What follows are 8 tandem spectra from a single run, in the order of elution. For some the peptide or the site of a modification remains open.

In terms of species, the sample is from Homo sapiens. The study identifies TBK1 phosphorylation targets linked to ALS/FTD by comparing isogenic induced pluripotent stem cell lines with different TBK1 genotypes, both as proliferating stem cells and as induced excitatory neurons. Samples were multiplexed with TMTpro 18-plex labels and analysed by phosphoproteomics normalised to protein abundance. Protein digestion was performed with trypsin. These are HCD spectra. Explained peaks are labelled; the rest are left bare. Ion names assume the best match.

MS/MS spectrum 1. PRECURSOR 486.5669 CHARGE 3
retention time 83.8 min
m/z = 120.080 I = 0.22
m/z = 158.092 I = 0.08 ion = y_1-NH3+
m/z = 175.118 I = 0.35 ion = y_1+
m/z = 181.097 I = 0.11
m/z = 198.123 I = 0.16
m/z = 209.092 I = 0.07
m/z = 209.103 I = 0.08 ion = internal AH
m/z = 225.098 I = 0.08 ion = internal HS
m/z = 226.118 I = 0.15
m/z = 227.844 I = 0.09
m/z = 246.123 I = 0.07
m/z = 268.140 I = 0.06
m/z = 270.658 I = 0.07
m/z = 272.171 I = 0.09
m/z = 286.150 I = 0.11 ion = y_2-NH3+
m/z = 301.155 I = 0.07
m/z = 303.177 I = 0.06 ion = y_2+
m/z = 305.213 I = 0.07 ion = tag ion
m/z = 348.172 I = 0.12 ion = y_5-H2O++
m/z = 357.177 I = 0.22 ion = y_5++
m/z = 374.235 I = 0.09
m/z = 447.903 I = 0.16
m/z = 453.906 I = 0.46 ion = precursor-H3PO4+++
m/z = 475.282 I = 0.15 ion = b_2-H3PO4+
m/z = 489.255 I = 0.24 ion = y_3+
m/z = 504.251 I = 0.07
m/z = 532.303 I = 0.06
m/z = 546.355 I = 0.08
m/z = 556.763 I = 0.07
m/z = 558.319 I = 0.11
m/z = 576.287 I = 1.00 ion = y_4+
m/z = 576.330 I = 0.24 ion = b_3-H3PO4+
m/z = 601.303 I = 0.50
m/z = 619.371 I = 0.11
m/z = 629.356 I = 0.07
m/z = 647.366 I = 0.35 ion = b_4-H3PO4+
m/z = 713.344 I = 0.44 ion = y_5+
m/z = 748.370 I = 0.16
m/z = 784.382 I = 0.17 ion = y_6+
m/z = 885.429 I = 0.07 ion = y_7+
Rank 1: (tmtpro)-S(ph)TTAHSWQR
Conf.: 80%
Other candidates: (tmtpro)-ST(ph)TAHSWQR 15%
These differ only in where the modification sits.
From protein: G patch domain-containing protein 8 (GPATCH8, Q9UKJ3)

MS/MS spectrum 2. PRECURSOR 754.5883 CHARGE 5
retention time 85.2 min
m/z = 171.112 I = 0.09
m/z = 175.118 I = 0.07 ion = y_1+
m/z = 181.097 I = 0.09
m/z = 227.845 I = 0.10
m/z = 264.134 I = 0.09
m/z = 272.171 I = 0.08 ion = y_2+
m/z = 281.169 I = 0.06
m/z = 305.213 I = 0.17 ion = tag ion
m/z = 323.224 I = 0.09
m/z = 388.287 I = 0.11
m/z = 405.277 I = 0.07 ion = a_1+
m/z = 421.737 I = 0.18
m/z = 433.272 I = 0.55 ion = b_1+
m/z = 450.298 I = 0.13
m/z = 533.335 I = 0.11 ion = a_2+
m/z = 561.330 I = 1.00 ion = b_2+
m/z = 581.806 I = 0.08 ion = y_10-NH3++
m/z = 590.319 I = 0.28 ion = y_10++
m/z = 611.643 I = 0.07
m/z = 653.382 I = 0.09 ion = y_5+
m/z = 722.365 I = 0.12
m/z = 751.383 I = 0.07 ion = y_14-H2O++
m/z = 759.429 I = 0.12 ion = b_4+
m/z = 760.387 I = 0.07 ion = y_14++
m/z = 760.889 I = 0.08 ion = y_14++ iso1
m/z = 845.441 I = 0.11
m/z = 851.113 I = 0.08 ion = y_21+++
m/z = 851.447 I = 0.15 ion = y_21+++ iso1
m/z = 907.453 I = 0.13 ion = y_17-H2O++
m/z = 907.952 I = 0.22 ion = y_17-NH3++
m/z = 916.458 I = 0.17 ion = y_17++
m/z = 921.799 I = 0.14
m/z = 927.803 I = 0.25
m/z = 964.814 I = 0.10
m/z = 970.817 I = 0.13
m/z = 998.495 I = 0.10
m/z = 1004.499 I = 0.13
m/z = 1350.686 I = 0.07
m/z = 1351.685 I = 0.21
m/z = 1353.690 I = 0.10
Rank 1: (tmtpro)-QQPTTEGGDGETK(tmtpro)PSQGPADGSRPEPQRPR
Conf.: 90%
Other candidates: -
PTMs: a TMTpro tag on the N-terminus and a TMTpro tag on K13
Monoisotopic mass: 3767.9072 Da
Error: -0.6 ppm
Share of listed intensity explained: 59%
From protein: Y-box-binding protein 2 (YBX2, Q9Y2T7)

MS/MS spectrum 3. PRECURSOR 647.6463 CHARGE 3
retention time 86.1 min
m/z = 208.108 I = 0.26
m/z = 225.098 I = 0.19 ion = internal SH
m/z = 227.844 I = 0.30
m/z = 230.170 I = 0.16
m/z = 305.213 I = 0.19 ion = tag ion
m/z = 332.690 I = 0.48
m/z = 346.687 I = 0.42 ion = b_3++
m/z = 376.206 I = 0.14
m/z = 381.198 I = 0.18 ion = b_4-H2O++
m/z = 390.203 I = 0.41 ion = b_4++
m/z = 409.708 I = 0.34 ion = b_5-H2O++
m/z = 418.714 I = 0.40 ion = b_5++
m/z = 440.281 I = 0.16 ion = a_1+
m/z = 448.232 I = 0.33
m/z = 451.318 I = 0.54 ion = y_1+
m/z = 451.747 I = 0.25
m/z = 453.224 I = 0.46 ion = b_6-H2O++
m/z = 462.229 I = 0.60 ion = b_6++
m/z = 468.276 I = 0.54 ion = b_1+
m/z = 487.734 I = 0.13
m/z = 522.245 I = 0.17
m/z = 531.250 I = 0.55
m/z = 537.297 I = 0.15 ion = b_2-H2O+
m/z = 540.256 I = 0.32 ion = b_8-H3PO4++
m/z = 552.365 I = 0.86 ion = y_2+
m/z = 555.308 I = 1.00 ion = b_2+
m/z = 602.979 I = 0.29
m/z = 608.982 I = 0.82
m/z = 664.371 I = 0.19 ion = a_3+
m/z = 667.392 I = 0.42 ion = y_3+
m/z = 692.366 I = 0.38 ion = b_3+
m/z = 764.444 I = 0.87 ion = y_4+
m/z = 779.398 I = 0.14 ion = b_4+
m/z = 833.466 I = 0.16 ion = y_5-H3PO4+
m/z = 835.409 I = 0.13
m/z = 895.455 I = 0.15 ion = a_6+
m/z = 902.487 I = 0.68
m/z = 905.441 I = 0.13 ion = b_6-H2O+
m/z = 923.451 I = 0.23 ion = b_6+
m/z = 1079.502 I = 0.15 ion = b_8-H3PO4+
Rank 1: (tmtpro)-YSHSGSSS(ph)PDTK(tmtpro)
Conf.: 90%
Other candidates: -
PTMs: a TMTpro tag on the N-terminus, phosphorylation on S8 and a TMTpro tag on K12
Monoisotopic mass: 1939.9174 Da
Error: -0.2 ppm
Share of listed intensity explained: 67%
From protein: Serine/arginine repetitive matrix protein 2 (SRRM2, Q9UQ35)

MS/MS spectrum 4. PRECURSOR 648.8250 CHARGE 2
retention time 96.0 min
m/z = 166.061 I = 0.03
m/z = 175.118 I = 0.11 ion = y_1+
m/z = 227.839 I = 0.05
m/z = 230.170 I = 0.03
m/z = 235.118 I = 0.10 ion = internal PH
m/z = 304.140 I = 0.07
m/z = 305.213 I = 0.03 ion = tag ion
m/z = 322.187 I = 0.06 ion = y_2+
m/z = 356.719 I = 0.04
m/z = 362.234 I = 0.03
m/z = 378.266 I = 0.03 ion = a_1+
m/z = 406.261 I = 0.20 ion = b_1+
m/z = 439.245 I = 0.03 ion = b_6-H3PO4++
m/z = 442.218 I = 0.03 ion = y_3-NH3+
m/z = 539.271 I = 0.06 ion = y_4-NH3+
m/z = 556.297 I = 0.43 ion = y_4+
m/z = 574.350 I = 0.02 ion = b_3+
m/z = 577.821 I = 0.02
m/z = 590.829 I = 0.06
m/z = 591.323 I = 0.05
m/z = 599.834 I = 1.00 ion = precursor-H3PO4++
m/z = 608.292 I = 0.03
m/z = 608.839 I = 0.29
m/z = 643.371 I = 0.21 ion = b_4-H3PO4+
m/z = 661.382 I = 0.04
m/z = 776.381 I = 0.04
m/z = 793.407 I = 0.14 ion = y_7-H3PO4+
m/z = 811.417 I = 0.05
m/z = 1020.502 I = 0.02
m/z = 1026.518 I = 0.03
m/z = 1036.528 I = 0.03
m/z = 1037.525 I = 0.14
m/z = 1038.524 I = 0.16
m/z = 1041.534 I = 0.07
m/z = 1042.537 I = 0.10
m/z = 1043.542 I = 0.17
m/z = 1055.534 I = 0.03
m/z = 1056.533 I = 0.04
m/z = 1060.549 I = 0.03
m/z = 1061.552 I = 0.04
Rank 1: (tmtpro)-TPAS(ph)PHFR
Conf.: 99%
Other candidates: -
PTMs: a TMTpro tag on the N-terminus and phosphorylation on S4
Monoisotopic mass: 1295.6348 Da
Error: +0.5 ppm
Share of listed intensity explained: 59%
From protein: Isoform PML-5 of Protein PML (PML, P29590-2)

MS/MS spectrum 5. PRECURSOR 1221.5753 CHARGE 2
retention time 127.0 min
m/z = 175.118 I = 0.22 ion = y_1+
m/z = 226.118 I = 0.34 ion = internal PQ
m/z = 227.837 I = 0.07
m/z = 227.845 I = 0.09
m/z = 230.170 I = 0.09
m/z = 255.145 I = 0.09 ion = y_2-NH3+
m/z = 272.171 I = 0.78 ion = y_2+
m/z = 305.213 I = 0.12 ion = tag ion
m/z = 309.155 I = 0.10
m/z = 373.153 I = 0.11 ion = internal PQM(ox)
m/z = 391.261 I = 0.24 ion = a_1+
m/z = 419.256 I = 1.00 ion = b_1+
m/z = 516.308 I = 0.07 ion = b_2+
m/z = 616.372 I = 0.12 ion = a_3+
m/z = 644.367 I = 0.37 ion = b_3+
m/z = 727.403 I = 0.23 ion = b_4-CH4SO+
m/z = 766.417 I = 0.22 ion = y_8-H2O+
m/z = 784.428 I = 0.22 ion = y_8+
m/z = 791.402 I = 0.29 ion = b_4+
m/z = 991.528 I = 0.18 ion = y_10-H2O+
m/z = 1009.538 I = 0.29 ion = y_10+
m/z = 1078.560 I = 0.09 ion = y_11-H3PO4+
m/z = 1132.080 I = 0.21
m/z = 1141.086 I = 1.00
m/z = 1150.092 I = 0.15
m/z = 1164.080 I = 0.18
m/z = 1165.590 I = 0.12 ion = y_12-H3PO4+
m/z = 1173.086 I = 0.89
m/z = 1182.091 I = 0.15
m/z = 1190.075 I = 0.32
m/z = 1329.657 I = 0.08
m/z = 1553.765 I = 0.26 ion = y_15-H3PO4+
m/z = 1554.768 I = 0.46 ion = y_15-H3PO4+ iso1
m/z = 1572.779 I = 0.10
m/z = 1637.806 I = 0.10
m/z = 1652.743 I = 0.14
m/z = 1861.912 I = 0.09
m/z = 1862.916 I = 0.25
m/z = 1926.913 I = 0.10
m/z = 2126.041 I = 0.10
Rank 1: (tmtpro)-NPQM(ox)PQYSS(ph)PQPGSALSPR
Conf.: 75%
Other candidates: (tmtpro)-NPQM(ox)PQYSSPQPGSALS(ph)PR 15%
These differ only in where the modification sits.
From protein: AT-rich interactive domain-containing protein 1A (ARID1A, O14497)

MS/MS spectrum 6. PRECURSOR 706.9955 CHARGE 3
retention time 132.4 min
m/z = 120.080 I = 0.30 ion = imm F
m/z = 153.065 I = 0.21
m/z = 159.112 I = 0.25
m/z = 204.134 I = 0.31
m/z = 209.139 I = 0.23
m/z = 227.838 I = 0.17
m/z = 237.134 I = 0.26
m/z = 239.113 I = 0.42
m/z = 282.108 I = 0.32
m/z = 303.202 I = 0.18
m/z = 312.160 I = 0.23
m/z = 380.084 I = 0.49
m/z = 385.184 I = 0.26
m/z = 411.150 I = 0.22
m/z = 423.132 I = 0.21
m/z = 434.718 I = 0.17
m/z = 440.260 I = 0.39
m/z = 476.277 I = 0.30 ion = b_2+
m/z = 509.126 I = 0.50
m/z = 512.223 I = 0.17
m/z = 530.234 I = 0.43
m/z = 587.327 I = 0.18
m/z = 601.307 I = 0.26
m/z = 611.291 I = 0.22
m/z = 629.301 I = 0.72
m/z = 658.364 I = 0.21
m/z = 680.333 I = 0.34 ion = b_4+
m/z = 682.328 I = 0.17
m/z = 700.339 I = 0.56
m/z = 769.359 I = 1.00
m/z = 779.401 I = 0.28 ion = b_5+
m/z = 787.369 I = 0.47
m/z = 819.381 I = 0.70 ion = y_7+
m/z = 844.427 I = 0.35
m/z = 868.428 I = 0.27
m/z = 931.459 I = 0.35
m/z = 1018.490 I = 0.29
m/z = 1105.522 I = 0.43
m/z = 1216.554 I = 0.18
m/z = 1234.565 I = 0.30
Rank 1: (tmtpro)-GNM(ox)GVC(cam)FDVPTTESER
Conf.: 90%
Other candidates: -
PTMs: a TMTpro tag on the N-terminus, oxidation on M3 and carbamidomethylation on C6
Monoisotopic mass: 2117.9682 Da
Error: -1.7 ppm
Share of listed intensity explained: 14%
From protein: ATP-dependent RNA helicase DDX50 (DDX50, Q9BQ39)

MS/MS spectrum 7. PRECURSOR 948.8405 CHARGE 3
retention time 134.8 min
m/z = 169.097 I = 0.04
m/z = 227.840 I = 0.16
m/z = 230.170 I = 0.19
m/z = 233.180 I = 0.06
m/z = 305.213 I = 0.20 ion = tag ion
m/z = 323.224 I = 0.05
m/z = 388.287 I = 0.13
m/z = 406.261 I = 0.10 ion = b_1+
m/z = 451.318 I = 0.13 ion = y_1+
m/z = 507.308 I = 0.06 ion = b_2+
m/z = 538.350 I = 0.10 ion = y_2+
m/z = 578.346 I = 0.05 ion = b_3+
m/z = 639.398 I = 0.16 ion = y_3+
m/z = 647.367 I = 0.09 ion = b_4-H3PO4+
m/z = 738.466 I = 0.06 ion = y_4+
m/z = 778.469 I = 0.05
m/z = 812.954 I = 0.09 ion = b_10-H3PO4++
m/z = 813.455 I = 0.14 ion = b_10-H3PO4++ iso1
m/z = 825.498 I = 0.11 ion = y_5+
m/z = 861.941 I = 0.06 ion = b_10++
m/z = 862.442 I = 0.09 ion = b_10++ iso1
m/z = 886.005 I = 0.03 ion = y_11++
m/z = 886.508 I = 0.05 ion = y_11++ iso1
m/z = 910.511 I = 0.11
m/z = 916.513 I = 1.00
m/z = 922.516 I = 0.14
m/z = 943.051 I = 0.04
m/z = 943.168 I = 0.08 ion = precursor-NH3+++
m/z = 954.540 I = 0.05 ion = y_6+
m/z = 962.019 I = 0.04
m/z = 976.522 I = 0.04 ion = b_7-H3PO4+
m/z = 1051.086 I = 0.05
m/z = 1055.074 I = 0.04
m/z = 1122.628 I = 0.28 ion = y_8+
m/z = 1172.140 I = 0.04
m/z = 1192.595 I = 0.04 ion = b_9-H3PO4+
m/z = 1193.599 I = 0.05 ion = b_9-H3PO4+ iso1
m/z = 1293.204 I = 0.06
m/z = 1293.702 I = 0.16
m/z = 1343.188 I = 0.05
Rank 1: (tmtpro)-TTAS(ph)SELSEK(tmtpro)PAESVTSK(tmtpro)
Conf.: 65%
Other candidates: (tmtpro)-TTASS(ph)ELSEK(tmtpro)PAESVTSK(tmtpro) 30%
These differ only in where the modification sits.
From protein: Centromere protein U (CENPU, Q71F23)

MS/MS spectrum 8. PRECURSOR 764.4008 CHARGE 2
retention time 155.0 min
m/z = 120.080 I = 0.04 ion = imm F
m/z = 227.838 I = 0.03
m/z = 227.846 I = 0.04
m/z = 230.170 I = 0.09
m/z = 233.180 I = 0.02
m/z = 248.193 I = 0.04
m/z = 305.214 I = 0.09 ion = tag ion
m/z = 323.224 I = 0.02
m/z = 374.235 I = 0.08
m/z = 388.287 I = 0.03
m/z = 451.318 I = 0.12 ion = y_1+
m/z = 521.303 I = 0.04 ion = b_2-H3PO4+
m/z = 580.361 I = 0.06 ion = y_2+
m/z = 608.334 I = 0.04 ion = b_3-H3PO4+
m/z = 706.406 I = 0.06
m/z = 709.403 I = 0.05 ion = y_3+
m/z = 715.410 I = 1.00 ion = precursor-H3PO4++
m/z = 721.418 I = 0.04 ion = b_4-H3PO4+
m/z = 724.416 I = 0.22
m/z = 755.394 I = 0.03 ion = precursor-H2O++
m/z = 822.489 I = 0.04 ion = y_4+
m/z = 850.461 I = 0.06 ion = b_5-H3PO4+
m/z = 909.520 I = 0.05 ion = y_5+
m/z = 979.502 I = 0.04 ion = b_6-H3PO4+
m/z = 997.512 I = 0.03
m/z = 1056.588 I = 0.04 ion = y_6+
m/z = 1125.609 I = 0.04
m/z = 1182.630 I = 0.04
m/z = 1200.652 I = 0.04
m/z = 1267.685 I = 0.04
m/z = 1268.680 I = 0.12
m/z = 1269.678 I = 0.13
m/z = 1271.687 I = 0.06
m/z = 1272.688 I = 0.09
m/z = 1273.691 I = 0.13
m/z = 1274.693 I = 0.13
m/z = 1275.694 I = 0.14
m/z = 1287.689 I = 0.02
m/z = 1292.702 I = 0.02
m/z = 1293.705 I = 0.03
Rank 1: (tmtpro)-S(ph)FSLEEK(tmtpro)
Conf.: 99%
Other candidates: -
PTMs: a TMTpro tag on the N-terminus, phosphorylation on S1 and a TMTpro tag on K7
Monoisotopic mass: 1526.7879 Da
Error: -0.5 ppm
Share of listed intensity explained: 51%
From protein: PIN2/TERF1-interacting telomerase inhibitor 1 (PINX1, Q96BK5)